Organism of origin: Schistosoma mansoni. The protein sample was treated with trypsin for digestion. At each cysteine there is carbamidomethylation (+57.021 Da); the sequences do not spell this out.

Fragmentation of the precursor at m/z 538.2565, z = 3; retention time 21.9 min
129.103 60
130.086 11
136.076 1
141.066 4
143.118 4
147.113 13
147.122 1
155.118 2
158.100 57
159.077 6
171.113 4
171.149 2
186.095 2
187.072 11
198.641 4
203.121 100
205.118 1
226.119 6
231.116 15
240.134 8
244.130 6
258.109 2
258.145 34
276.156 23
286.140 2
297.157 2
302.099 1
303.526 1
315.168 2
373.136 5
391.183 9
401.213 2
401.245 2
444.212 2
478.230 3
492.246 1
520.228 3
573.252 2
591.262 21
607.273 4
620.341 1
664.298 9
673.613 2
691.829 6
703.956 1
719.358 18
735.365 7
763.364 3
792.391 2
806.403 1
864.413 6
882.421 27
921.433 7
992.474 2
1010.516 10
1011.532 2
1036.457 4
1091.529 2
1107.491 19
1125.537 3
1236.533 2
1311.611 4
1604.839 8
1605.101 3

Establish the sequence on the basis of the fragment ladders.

Precursor at m/z 538.2565 and 3+, hence neutral mass 1611.748 Da.

Here is the y series, read from the C-terminus and starting from water plus a proton (19.018):
y1 147.113: +128.095 = K
y2 276.156: +129.043 = E
y3 391.183: +115.027 = D
y4 520.228: +129.045 = E
y5 591.262: +71.034 = A
y6 719.358: +128.096 = K
y7 882.421: +163.063 = Y
y8 1010.516: +128.095 = K
y9 1125.537: +115.021 = D
y? 1311.611: +186.074 = possibly W, or A + D, or E + G (order not shown)
Mass difference, last y ion to MH+: 301.14 = a gap of unknown composition

These singly charged ions give only part of the sequence: {301.14}{186.074}DKYKAEDEK.

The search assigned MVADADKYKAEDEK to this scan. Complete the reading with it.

301.14 = MVA (calculated 301.146)
186.074 = DA (calculated 186.064)
Whole peptide: calculated 1611.745 Da, measured 1611.748.

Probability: 99%
Peak assignments:
* 129.103 = y1-H2O
* 130.086 = y1-NH3
* 136.076 = imm Y
* 143.118 = int VA-CO
* 147.113 = y1
* 159.077 = int AD-CO
* 171.113 = int VA
* 187.072 = int AD
* 203.121 = a2
* 231.116 = b2
* 244.130 = int DK
* 258.109 = int ADA
* 258.145 = y2-H2O
* 276.156 = y2
* 286.140 = int VAD
* 302.099 = int DAD
* 315.168 = int ADK
* 373.136 = int ADAD
* 391.183 = y3
* 444.212 = int KAED
* 478.230 = int ADKY
* 492.246 = int YKAE
* 520.228 = y4
* 573.252 = y5-H2O
* 591.262 = y5
* 691.829 = y12^2
* 719.358 = y6
* 864.413 = y7-H2O
* 882.421 = y7
* 1010.516 = y8
* 1125.537 = y9
* 1311.611 = y11